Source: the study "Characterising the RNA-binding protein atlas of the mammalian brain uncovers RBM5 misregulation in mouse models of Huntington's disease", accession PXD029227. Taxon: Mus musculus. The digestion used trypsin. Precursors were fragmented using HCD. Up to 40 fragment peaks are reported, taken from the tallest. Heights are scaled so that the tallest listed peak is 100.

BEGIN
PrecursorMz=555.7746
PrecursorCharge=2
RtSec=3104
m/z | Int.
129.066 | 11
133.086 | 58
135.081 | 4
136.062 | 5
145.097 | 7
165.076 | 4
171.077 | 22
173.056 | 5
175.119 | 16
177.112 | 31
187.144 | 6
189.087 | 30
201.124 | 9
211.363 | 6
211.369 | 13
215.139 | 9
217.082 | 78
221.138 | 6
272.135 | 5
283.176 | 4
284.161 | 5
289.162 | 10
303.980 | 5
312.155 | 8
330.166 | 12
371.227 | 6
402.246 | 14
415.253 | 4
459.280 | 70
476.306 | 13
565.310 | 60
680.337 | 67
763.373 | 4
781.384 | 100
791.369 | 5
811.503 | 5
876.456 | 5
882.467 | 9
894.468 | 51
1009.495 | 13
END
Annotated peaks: [(781.384, "y6"), (217.082, "b2"), (680.337, "y5"), (565.310, "y4"), (894.468, "y7"), (189.087, "a2"), (175.119, "y1"), (402.246, "y3"), (1009.495, "y8"), (330.166, "b3"), (289.162, "y2"), (215.139, "internal LT"), (312.155, "b3-18"), (187.144, "internal LT-28"), (272.135, "y2-17"), (876.456, "y7-18"), (763.373, "y6-18")]
Possible peptides: {"TDLTDYLNR": "99%"}
Chemical formula: C47H75N13O18
Monoisotopic mass: 1109.5353 Da
Matched intensity: 62%
Bond coverage: 8 of 8
Species: Mus musculus
Precursor neutral mass: 1109.535 Da
Order not shown by the fragments: none